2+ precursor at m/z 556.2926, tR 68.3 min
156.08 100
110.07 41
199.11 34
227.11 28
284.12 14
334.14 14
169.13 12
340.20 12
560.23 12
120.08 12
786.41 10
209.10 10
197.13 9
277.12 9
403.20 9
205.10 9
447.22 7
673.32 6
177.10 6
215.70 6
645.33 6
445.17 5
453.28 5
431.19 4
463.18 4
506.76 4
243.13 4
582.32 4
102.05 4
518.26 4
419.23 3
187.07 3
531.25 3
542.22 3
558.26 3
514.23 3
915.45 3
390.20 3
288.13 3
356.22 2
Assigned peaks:
  102.05 immonium E
  110.07 immonium H
  120.08 immonium F
  156.08 y1
  169.13 a2
  177.10 internal-GF-CO
  187.07 internal-EG
  197.13 b2
  205.10 internal-GF
  209.10 y2-H2O
  227.11 y2
  243.13 internal-EI
  277.12 internal-FE
  284.12 internal-PEG
  334.14 internal-EGF
  340.20 y3
  356.22 internal-EIL
  390.20 internal-FEI
  431.19 internal-PEGF
  447.22 internal-GFEI
  453.28 y4
  463.18 internal-EGFE
  506.76 y9^2
  582.32 y5
  786.41 y7
  915.45 y8
Leading candidate: VPEGFEILAH
Estimated confidence: very high
Mass error: -0.3 ppm
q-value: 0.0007
Precursor neutral mass: 1110.571 Da
Peptide ends: one end was not made by the enzyme
Order not fixed by the main ion series: G4-F5

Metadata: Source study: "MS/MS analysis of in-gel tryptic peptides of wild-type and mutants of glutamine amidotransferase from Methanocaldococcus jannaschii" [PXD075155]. organism=Methanocaldococcus jannaschii. Conditions of this sample: material: purified recombinant glutamine amidotransferase, in-gel tryptic peptides; genotype: D110N substitution. Proteins were cut into peptides with trypsin. Acquisition instrument: Q Exactive HF.